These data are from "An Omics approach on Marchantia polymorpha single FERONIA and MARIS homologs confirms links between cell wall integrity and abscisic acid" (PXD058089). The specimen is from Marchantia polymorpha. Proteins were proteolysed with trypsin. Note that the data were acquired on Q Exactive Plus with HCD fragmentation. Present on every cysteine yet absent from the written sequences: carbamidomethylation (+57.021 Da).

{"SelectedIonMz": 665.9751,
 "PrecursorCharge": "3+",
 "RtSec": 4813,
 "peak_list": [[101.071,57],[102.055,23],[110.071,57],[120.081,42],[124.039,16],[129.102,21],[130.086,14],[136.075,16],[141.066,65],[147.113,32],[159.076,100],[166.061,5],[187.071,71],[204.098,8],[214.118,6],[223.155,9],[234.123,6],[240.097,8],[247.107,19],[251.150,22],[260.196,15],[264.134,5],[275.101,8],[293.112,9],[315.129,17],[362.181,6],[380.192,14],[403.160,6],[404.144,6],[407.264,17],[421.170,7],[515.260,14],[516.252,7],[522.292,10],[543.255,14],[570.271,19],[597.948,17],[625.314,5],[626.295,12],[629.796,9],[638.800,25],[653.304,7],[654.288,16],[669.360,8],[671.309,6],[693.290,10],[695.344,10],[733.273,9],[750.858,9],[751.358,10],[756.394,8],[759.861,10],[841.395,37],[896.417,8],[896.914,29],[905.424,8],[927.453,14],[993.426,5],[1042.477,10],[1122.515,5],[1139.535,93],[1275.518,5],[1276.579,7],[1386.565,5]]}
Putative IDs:
* GEQYELHPDGNSFDFLK 99%
Calculated monoisotopic mass: 1994.9010 Da
Share of listed intensity explained: 77%
Precursor neutral mass: 1994.903 Da
Order taken from the database: G1-E2, G10-N11
Annotation: 101.071 = immonium Q; 102.055 = immonium E; 110.071 = immonium H; 120.081 = immonium F; 129.102 = y1-H2O; 130.086 = y1-NH3; 136.075 = immonium Y; 147.113 = y1; 159.076 = a2; 187.071 = b2; 223.155 = internal-LH-CO; 251.150 = internal-LH; 260.196 = y2; 275.101 = internal-YE-H2O; 293.112 = internal-YE; 315.129 = b3; 362.181 = internal-ELH-H2O; 380.192 = internal-ELH; 403.160 = internal-EQY-H2O; 407.264 = y3; 421.170 = internal-EQY; 522.292 = y4; 543.255 = internal-YELH; 570.271 = y10 2+; 629.796 = y11-H2O 2+; 638.800 = y11 2+; 669.360 = y5; 695.344 = y12 2+; 750.858 = y13-H2O 2+; 751.358 = y13-H2O 2+ iso1; 756.394 = y6; 759.861 = y13 2+; 841.395 = y14 2+; 896.417 = y15-H2O 2+; 896.914 = y15-NH3 2+; 905.424 = y15 2+; 927.453 = y8; 1042.477 = y9; 1122.515 = y10-NH3; 1139.535 = y10